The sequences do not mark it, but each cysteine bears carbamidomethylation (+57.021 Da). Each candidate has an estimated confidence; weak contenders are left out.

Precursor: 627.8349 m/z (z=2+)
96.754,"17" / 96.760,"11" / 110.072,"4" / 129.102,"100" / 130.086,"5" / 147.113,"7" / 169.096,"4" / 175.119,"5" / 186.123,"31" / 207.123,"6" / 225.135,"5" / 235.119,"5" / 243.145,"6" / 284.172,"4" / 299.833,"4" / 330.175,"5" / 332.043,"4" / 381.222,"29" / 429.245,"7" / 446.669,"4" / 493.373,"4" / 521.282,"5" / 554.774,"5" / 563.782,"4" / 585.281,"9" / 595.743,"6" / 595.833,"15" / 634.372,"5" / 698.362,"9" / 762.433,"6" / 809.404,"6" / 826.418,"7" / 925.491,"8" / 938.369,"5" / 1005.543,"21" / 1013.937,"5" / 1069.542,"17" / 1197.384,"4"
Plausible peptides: {"GKGSVQLGM(ox)PHK": 0.99}
PTMs: oxidation on M9
Formula: C53H91N17O16S
Calculated monoisotopic mass: 1253.6550 Da
Error: +0.2 ppm
Intensity explained: 80%
Bond coverage: 9 of 11
Neutral mass: 1253.655 Da
Residues the ladder does not order: G1-K2, G8-M9
Matched peaks: 129.102 -> y1-H2O | 186.123 -> b2 | 381.222 -> y3 | 1005.543 -> y10-CH4SO | 1069.542 -> y10 | 595.833 -> prec-CH4SO^2 | 585.281 -> y5 | 698.362 -> y6 | 925.491 -> y8 | 147.113 -> y1 | 429.245 -> b5 | 826.418 -> y7 | 243.145 -> b3 | 207.123 -> PH-CO internal | 809.404 -> y7-NH3 | 330.175 -> b4 | 225.135 -> b3-H2O | 235.119 -> PH internal | 554.774 -> b11^2 | 130.086 -> y1-NH3 | 521.282 -> y5-CH4SO | 284.172 -> y2 | 110.072 -> immonium H | 169.096 -> b2-NH3

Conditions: organism=Trichoplax sp. H2. Sample conditions: material: whole animals. Proteins were subjected to digestion with trypsin. Acquisition details: instrument Q Exactive, fragmentation HCD.